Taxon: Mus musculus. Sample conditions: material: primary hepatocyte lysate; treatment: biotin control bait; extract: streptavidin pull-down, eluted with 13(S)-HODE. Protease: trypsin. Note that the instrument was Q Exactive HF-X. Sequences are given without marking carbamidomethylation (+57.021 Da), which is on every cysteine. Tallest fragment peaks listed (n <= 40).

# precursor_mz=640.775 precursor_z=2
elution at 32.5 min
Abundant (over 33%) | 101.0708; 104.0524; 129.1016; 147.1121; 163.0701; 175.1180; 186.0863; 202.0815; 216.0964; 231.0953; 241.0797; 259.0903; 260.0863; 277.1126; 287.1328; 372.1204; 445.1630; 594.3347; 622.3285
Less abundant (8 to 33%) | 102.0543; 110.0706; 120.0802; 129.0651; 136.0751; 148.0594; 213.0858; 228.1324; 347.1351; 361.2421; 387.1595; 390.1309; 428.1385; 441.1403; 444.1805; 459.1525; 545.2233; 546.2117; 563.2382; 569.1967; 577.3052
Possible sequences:
1. EEMSQLTGQNSG (0.90)
PTMs: none | Formula: C49H81N15O23S | Monoisotopic mass: 1279.5350 Da | Bonds covered: 5 of 11 | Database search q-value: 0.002 | Peptide ends: one end was not made by the enzyme | Order not shown by the fragments: S4-L6, T7-Q9, S11-G12
Peak labels: 259.0903 is b(2); 216.0964 is internal SQ; 163.0701 is y(2); 104.0524 is M immonium; 202.0815 is internal NS; 101.0708 is Q immonium; 372.1204 is b(3)-18; 231.0953 is a(2); 241.0797 is b(2)-18; 277.1126 is y(3); 186.0863 is internal GQ; 260.0863 is y(3)-17; 287.1328 is internal TGQ; 445.1630 is y(5)-17; 459.1525 is b(4)-18; 387.1595 is y(4)-18; 102.0543 is a(1); 546.2117 is y(6)-17; 347.1351 is internal MSQ; 390.1309 is b(3); 563.2382 is y(6); 444.1805 is y(5)-18; 545.2233 is y(6)-18